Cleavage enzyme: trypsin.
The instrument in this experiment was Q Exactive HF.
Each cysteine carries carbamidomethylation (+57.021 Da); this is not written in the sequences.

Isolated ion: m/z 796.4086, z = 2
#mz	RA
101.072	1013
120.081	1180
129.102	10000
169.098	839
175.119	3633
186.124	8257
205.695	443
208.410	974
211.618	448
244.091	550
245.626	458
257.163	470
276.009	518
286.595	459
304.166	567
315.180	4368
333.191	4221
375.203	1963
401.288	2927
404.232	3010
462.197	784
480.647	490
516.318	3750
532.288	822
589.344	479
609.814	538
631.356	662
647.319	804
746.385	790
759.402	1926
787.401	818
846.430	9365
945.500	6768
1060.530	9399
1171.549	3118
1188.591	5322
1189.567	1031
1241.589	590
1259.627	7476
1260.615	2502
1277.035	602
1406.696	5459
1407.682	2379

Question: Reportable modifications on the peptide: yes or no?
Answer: No reportable modification.

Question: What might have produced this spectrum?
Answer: GKFAQDVSQDDLIR 99%

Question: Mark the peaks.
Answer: 101.072 [imm(Q)], 120.081 [imm(F)], 169.098 [b2-NH3+], 175.119 [y1+], 186.124 [b2+], 315.180 [b3-H2O+], 333.191 [b3+], 401.288 [y3+], 404.232 [b4+], 462.197 [int. FAQD], 516.318 [y4+], 532.288 [b5+], 647.319 [b6+], 746.385 [b7+], 759.402 [y6+], 787.401 [precursor-H2O++], 846.430 [y7+], 945.500 [y8+], 1060.530 [y9+], 1171.549 [y10-NH3+], 1188.591 [y10+], 1259.627 [y11+], 1406.696 [y12+]